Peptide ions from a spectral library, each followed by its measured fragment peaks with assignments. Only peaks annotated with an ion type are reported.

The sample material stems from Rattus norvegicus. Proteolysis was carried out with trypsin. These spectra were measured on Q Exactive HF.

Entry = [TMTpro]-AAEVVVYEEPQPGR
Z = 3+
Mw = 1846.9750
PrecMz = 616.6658
m/z & intensité & attribution \\
112.087 & 2 & immonium R-17 \\
136.076 & 32 & immonium Y \\
158.092 & 2 & y(1)-17 \\
175.119 & 11 & y(1) \\
226.119 & 7 & PQ internal \\
235.144 & 6 & VY-28 internal \\
241.082 & 2 & EE-18 internal \\
259.092 & 3 & EE internal \\
263.139 & 3 & VY internal \\
265.118 & 7 & YE-28 internal \\
293.113 & 8 & YE internal \\
305.214 & 8 & whole tag \\
312.167 & 12 & y(3)-17 \\
329.193 & 19 & y(3) \\
348.257 & 10 & a(1) \\
376.251 & 7 & b(1) \\
422.155 & 3 & YEE internal \\
447.289 & 7 & b(2) \\
457.252 & 2 & y(4) \\
537.277 & 3 & y(5)-17 \\
548.336 & 4 & a(3) \\
554.304 & 68 & y(5) \\
576.331 & 64 & b(3) \\
647.404 & 7 & a(4) \\
665.337 & 6 & y(6)-18 \\
675.400 & 100 & b(4) \\
683.347 & 20 & y(6) \\
746.474 & 4 & a(5) \\
774.468 & 71 & b(5) \\
794.380 & 5 & y(7)-18 \\
812.390 & 32 & y(7) \\
873.537 & 22 & b(6) \\
975.453 & 45 & y(8) \\
1074.517 & 20 & y(9) \\
1173.590 & 3 & y(10) \\
Chance of being right: 0.99

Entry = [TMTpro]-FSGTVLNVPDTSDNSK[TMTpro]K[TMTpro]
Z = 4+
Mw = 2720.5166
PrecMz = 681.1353
m/z & intensité & attribution \\
120.081 & 6 & immonium F \\
213.087 & 6 & PD internal \\
228.134 & 11 & LN internal \\
305.214 & 8 & whole tag \\
451.320 & 21 & y(1) \\
452.283 & 6 & b(1) \\
596.336 & 6 & b(3) \\
679.374 & 33 & b(4)-18 \\
697.384 & 48 & b(4) \\
768.459 & 7 & a(5) \\
778.442 & 20 & b(5)-18 \\
796.452 & 82 & b(5) \\
800.445 & 100 & y(9)^2 \\
909.538 & 24 & b(6) \\
970.655 & 6 & y(3) \\
1023.580 & 30 & b(7) \\
1084.697 & 16 & y(4) \\
1122.646 & 8 & b(8) \\
1199.724 & 8 & y(5) \\
1286.757 & 15 & y(6) \\
1387.805 & 25 & y(7) \\
1502.833 & 24 & y(8) \\
1581.867 & 17 & y(9)-18 \\
1599.883 & 10 & y(9) \\
Chance of being right: 0.99